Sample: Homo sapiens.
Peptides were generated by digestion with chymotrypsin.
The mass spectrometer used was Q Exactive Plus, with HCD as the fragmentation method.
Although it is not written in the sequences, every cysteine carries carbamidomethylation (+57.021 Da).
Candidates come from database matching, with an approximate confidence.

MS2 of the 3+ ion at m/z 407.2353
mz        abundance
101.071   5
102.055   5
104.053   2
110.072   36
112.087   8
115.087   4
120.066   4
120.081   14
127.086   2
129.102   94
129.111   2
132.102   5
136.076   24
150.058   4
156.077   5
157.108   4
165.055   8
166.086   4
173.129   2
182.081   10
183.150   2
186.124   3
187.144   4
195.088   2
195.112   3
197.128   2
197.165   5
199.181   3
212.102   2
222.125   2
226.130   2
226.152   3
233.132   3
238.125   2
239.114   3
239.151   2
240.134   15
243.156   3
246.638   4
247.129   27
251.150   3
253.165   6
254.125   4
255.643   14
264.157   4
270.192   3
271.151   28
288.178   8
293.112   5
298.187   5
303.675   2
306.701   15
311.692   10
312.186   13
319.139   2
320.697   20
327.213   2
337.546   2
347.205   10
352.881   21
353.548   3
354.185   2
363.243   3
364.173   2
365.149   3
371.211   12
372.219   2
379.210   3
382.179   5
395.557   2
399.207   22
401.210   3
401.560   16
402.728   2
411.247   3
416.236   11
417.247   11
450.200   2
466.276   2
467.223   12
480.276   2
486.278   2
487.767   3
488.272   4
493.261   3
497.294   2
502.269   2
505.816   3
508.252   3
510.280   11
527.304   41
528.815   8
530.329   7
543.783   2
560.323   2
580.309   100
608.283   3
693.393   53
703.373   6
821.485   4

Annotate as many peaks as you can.
| m/z | ion |
|---|---|
| 580.309 | y4 |
| 693.393 | y5 |
| 527.304 | b4 |
| 271.151 | b2 |
| 136.076 | Y immonium |
| 399.207 | b3 |
| 320.697 | b5++ |
| 401.560 | precursor-NH3+++ |
| 255.643 | b4-NH3++ |
| 312.186 | b5-NH3++ |
| 371.211 | a3 |
| 467.223 | y3 |
| 510.280 | b4-NH3 |
| 182.081 | y1 |
| 311.692 | b5-H2O++ |
| 112.087 | R-NH3 immonium |
| 101.071 | Q immonium |
| 102.055 | E immonium |
| 293.112 | y2-H2O |
| 821.485 | y6 |
| 264.157 | b4++ |
| 254.125 | b2-NH3 |
| 243.156 | a2 |
| 411.247 | y6++ |
| 270.192 | internal LR |
| 466.276 | y7-H2O++ |
| 450.200 | y3-NH3 |
| 129.111 | a1 |

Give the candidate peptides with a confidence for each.
RNQKILREY
Match probability: 99%
Close rivals: n/a

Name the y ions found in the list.
y1, y3, y4, y5 and y6.

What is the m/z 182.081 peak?
The signal at m/z 182.081 is annotated y1: the last residue (Y), charge 1+.

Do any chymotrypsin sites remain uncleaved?
After L6; 1 in total.

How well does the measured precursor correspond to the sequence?
That is an error of +0.6 ppm, since the calculated m/z is 407.2350.